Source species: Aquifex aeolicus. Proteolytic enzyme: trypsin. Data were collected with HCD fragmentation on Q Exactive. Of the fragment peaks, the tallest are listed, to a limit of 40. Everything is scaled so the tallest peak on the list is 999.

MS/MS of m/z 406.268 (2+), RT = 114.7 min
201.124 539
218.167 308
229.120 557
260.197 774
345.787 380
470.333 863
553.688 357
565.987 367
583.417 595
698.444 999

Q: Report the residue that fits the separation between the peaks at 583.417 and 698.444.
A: The gap comes to 115.027. The residue that fits is aspartate (D), residue mass 115.027.

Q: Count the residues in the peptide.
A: Number of residues: 7.

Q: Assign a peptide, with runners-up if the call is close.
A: LDLPLLK (confident)

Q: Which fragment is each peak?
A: [(201.124, "a_2"), (229.120, "b_2"), (260.197, "y_2"), (470.333, "y_4"), (583.417, "y_5"), (698.444, "y_6")]

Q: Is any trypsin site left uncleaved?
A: There are none.

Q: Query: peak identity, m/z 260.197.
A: m/z 260.197 corresponds to y_2, i.e. the last 2 residues (LK), charge 1+.

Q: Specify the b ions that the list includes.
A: b2.